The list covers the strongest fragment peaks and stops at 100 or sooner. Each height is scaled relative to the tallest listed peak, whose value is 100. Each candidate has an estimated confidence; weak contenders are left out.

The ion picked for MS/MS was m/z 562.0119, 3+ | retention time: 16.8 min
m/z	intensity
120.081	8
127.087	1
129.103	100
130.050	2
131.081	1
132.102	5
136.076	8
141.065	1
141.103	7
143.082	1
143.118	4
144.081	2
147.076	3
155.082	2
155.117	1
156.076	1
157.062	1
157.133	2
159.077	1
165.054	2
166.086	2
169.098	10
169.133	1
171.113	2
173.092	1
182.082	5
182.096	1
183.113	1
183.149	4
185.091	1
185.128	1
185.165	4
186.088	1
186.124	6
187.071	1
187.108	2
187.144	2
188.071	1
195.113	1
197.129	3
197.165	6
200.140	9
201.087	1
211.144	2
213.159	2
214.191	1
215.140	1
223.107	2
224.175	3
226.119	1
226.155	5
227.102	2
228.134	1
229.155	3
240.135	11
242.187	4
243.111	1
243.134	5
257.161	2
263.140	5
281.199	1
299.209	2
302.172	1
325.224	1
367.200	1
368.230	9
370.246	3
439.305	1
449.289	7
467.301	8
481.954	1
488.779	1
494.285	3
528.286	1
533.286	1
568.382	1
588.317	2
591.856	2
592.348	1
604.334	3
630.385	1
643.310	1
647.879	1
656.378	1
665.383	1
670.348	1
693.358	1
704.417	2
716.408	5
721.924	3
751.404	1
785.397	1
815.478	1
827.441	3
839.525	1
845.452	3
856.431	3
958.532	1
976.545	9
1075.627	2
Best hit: KIPAAKVPKFSAGKEL, strong
PTMs: none; Molecular formula: C79H134N20O20; Calculated mass: 1683.0083 Da; Precursor mass error: +3.3 ppm; Bond coverage: 6 of 15; Protein: HU, DNA-binding transcriptional regulator, beta subunit (hupB, A0A0K2G735); Residues: 70-85; Taxon: Nitrospira moscoviensis; Neutral mass: 1683.014 Da
Matched peaks: {"immonium F": 120.081, "y(1)": 132.102, "b(4)-NH3²⁺": 197.129, "a(2)": 214.191, "b(2)-H2O": 224.175, "b(2)": 242.187, "y(2)-H2O": 243.134, "y(7)-H2O²⁺": 367.200, "y(9)²⁺": 488.779, "y(6)": 604.334, "y(14)²⁺": 721.924, "y(7)": 751.404, "y(9)-H2O": 958.532, "y(9)": 976.545, "y(10)": 1075.627}

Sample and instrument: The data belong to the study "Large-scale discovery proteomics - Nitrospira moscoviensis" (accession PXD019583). The material is from Nitrospira moscoviensis. Recorded for this sample: strain: M-1; genome: NZ_CP011801.1; material: cells; medium: NOB mineral salts medium with nitrite; setting: membrane bioreactor, steady state; extract: membrane protein fraction (DDM solubilised). Protease: chymotrypsin. These spectra were measured on Q Exactive.